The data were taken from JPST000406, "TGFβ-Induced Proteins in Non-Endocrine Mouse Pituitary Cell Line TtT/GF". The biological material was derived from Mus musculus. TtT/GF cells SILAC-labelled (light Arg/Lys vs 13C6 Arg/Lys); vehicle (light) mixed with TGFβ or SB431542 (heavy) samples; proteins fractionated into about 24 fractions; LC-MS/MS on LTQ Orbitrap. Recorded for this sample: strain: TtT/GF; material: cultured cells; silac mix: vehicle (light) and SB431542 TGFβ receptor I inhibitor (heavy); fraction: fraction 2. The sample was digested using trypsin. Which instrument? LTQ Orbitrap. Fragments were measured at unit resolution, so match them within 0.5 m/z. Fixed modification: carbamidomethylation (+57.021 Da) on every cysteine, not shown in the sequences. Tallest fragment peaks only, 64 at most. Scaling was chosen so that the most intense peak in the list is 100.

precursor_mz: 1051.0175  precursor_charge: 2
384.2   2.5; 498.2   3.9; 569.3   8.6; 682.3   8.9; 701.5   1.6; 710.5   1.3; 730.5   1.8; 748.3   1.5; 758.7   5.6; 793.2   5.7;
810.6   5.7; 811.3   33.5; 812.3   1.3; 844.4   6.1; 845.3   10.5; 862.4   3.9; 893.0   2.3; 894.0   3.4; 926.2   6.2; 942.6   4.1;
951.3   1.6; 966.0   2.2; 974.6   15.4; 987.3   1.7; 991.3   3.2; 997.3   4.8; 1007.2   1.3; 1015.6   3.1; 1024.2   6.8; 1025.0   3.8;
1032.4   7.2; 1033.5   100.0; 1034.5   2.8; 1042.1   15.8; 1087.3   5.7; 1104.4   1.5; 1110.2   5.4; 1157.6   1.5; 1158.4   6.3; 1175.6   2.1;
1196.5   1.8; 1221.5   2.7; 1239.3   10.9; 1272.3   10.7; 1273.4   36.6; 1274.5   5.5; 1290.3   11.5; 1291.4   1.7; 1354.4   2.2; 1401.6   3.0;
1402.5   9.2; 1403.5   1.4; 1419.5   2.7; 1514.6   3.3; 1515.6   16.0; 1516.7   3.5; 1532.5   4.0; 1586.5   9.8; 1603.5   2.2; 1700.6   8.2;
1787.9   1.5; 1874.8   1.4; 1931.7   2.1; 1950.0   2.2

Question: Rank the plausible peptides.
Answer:
#1 QAQQER[Label:13C(6)]DELADEIANSSGK[Label:13C(6)] (confidence 99%)

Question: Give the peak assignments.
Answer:
y4+ 384.2
y5+ 498.2
y6+ 569.3
y7+ 682.3
y14++ 758.7
y8+ 811.3
y8+ 13C 812.3
b7-H2O+ 844.4
b7-NH3+ 845.3
b7+ 862.4
y9+ 926.2
b8+ 991.3
y10+ 997.3
prec-H2O++ 1042.1
b9-NH3+ 1087.3
b9+ 1104.4
y11+ 1110.2
b10-NH3+ 1158.4
b10+ 1175.6
y12-H2O+ 1221.5
y12+ 1239.3
b11-H2O+ 1272.3
b11-NH3+ 1273.4
b11-NH3+ 13C 1274.5
b11+ 1290.3
b11+ 13C 1291.4
y13+ 1354.4
b12-H2O+ 1401.6
b12-NH3+ 1402.5
b12-NH3+ 13C 1403.5
b12+ 1419.5
b13-H2O+ 1514.6
b13-NH3+ 1515.6
b13+ 1532.5
b14-NH3+ 1586.5
b14+ 1603.5
b15-NH3+ 1700.6
b17-NH3+ 1874.8
b18-NH3+ 1931.7

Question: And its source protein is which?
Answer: Myosin-9 (Myh9, Q8VDD5), residues 1698 to 1716.

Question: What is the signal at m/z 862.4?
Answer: At m/z 862.4 the ion is b7+, which denotes the first 7 residues (QAQQERD), charge 1+.

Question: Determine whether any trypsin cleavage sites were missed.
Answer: No, none.

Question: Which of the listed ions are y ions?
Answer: y4, y5, y6, y7, y8, y9, y10, y11, y12, y13 and y14.